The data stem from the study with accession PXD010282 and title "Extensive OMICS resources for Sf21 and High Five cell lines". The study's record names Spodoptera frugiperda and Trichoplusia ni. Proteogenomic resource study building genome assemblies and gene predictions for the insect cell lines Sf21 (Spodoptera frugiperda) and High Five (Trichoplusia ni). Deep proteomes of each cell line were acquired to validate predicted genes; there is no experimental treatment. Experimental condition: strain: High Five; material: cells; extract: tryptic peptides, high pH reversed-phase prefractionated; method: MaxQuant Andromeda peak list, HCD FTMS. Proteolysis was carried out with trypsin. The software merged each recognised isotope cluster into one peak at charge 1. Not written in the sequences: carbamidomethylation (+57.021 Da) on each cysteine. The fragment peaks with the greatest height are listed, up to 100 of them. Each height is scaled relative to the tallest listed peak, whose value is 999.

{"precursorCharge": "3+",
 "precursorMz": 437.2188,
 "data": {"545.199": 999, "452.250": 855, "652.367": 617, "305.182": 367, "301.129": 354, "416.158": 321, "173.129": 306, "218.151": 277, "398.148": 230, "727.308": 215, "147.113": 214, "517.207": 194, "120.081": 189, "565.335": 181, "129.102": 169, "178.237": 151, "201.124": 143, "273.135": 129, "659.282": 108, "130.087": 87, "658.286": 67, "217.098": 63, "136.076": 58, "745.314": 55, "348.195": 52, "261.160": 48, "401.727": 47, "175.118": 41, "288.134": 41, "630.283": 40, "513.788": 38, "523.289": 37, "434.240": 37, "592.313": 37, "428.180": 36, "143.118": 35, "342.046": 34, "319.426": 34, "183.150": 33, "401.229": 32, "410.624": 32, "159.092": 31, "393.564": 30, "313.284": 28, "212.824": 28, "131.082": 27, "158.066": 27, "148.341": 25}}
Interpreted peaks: y1 at 147.113, y2 at 218.151, y3 at 305.182, y4 at 452.250, y5 at 565.335, y6 at 652.367, b2 at 301.129, b3 at 416.158, b4 at 545.199, b5 at 658.286, b6 at 745.314, y1-H2O at 129.102, y1-NH3 at 130.087, y2-NH3 at 201.124, y4-H2O at 434.240, b3-H2O at 398.148, b6-H2O at 727.308, a2 at 273.135, a4 at 517.207, int. IF at 261.160, int. SIF at 348.195, imm. F at 120.081, imm. Y at 136.076
Hits: {"HYDEISIFSAK": "near certain, 99%"}
Elemental formula: C60H88N14O19
Precursor mass error: -0.3 ppm
Protein: phosphoinositide 5-phosphatase (LOC113497272, A0A7E5VW39)
Location: 365-375
Measured neutral mass: 1308.635 Da
Residues the ladder does not order: H1-Y2